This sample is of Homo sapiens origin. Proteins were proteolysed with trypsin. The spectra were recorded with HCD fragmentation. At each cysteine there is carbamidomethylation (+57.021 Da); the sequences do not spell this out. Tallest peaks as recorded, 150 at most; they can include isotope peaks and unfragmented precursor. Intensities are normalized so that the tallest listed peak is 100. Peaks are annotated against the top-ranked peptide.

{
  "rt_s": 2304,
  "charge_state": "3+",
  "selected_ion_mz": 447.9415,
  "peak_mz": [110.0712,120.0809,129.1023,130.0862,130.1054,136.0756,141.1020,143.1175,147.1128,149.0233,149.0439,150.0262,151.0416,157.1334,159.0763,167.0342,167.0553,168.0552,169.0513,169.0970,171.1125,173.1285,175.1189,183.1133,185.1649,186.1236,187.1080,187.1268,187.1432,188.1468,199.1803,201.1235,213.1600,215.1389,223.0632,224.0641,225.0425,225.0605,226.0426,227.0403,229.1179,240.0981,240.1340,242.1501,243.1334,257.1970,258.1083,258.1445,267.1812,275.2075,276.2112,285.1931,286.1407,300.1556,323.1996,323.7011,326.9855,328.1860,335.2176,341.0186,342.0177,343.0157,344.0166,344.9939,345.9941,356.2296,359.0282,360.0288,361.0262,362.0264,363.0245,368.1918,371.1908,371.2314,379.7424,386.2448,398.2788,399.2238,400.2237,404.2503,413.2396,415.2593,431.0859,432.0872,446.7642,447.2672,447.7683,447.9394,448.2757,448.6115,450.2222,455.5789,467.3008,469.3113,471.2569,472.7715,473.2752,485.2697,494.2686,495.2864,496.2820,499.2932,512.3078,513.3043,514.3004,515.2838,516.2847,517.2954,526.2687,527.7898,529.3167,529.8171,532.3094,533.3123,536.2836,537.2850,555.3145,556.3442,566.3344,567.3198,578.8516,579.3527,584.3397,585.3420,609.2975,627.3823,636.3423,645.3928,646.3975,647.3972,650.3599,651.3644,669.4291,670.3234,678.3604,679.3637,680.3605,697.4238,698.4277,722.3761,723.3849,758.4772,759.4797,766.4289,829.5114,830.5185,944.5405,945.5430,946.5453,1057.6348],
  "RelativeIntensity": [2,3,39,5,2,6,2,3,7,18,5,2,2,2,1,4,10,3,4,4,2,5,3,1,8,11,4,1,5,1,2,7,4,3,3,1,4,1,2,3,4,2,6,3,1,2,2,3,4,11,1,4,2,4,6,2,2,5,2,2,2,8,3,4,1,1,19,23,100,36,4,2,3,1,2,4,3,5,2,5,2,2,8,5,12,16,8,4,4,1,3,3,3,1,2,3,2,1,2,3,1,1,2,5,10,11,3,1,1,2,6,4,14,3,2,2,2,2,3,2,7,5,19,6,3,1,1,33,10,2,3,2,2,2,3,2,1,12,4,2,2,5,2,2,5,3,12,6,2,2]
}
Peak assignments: 129.1023 = y1-H2O+, 130.0862 = y1-NH3+, 130.1054 = y1-H2O+ 13C, 147.1128 = y1+, 169.0970 = b2-NH3+, 186.1236 = b2+, 187.1268 = b2+ 13C, 257.1970 = a3+, 258.1445 = y4-NH3++, 267.1812 = b3-H2O+, 275.2075 = y2+, 276.2112 = y2+ 13C, 285.1931 = b3+, 300.1556 = int. LDA, 323.1996 = y5++, 323.7011 = y5++ 13C, 328.1860 = int. VLD, 371.1908 = int. IQE, 371.2314 = y6-NH3++, 379.7424 = y6++, 398.2788 = b4+, 399.2238 = int. VLDA, 400.2237 = int. VLDA 13C, 404.2503 = y3+, 413.2396 = int. LDAI, 415.2593 = y7++, 447.9394 = prec+++, 448.2757 = prec+++ 13C, 448.6115 = prec+++ 13C2, 472.7715 = y8++, 473.2752 = y8++ 13C, 513.3043 = b5+, 514.3004 = y4-H2O+, 515.2838 = y4-NH3+, 516.2847 = y4-NH3+ 13C, 529.3167 = y9++, 529.8171 = y9++ 13C, 532.3094 = y4+, 533.3123 = y4+ 13C, 556.3442 = a6+, 566.3344 = b6-H2O+, 578.8516 = y10++, 579.3527 = y10++ 13C, 584.3397 = b6+, 585.3420 = b6+ 13C, 627.3823 = y5-H2O+, 645.3928 = y5+, 646.3975 = y5+ 13C, 647.3972 = y5+ 13C2, 669.4291 = a7+, 697.4238 = b7+, 698.4277 = b7+ 13C, 758.4772 = y6+, 759.4797 = y6+ 13C, 829.5114 = y7+, 830.5185 = y7+ 13C, 944.5405 = y8+, 945.5430 = y8+ 13C, 946.5453 = y8+ 13C2, 1057.6348 = y9+
Plausible peptides:
1) GKVLDAIIQEKK [confident]
PTMs: none | Error: -0.1 ppm | From protein: Structural maintenance of chromosomes protein 4 (SMC4, Q9NTJ3) | Position in protein: 597-608 | Species: Homo sapiens | Neutral mass: 1340.803 Da